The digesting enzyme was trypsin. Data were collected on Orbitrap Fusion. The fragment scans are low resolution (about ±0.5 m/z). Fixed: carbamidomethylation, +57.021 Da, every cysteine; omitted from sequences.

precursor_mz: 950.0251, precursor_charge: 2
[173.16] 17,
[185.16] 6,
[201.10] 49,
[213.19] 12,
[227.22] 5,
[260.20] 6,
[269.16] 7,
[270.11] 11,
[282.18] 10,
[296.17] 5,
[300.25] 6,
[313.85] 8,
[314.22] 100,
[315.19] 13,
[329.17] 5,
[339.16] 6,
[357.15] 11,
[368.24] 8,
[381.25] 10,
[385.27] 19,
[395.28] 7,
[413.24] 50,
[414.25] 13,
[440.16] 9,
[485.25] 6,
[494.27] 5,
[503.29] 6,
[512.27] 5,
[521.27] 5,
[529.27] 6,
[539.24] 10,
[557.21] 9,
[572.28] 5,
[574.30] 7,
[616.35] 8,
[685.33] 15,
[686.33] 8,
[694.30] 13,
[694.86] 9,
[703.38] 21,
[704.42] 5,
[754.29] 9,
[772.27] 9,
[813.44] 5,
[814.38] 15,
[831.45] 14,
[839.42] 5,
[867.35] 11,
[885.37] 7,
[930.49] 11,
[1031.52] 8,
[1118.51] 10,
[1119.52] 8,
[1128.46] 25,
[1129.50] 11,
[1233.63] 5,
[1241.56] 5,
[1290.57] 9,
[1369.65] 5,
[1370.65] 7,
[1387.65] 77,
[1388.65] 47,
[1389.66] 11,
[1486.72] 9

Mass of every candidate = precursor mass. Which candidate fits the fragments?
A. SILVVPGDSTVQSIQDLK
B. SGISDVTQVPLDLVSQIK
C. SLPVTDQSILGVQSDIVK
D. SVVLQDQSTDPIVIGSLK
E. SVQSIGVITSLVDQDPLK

SILVVPGDSTVQSIQDLK, choice A.

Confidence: 0.99
Fragment ions:
m/z 173.16: a2
m/z 201.10: b2
m/z 260.20: y2
m/z 296.17: b3-H2O
m/z 314.22: b3
m/z 357.15: y3-H2O
m/z 385.27: a4
m/z 395.28: b4-H2O
m/z 413.24: b4
m/z 414.25: b4 isotope
m/z 485.25: y4-H2O
m/z 494.27: b5-H2O
m/z 503.29: y4
m/z 512.27: b5
m/z 616.35: y5
m/z 685.33: y6-H2O or y13-H2O 2+
m/z 694.30: y13 2+
m/z 703.38: y6
m/z 704.42: y6 isotope
m/z 813.44: y7-H2O
m/z 814.38: y7-NH3
m/z 831.45: y7
m/z 930.49: y8
m/z 1031.52: y9
m/z 1118.51: y10
m/z 1119.52: y10 isotope
m/z 1233.63: y11
m/z 1290.57: y12
m/z 1369.65: y13-H2O
m/z 1370.65: y13-NH3
m/z 1387.65: y13
m/z 1388.65: y13 isotope
m/z 1486.72: y14